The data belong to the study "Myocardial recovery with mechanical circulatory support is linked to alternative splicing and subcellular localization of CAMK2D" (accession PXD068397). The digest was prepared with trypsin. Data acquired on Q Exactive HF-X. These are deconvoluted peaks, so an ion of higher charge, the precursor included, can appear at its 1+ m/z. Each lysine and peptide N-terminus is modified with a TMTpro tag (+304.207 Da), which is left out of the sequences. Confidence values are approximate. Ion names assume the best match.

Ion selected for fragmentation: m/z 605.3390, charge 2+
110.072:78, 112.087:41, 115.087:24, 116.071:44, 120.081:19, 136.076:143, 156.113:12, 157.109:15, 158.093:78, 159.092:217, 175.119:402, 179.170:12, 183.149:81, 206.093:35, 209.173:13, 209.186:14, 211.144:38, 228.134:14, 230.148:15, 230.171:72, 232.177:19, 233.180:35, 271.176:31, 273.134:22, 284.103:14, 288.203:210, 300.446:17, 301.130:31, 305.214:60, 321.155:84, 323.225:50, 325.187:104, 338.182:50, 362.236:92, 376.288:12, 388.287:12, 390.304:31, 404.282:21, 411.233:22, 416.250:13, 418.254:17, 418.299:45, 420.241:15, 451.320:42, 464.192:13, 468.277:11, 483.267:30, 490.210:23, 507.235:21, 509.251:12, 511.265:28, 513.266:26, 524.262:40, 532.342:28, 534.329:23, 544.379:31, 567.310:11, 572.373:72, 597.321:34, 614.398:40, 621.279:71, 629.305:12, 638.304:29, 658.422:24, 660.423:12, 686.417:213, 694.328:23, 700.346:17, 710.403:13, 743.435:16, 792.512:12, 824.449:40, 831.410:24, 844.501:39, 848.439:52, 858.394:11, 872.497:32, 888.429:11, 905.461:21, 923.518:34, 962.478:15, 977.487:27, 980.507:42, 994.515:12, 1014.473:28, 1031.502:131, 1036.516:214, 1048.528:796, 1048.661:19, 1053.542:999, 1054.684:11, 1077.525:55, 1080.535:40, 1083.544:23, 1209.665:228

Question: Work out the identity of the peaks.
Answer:
y1	175.119
p	1209.665
imm(W)	159.092
b4	686.417
imm(Y)	136.076
int PLN	325.187
b1	362.236
y2-NH3	321.155
y1-NH3	158.093
b3	572.373
y4-NH3	621.279
intact tag	305.214
y6	848.439
y2	338.182
imm(R-NH3)	112.087
y3	524.262
a5	844.501
b5	872.497
a3	544.379
y4	638.304
int PLNW	511.265
a4	658.422
y6-NH3	831.410
y3-NH3	507.235
y1-H2O	157.109
int NWY	464.192

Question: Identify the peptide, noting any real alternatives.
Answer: GPLNWYR (98%)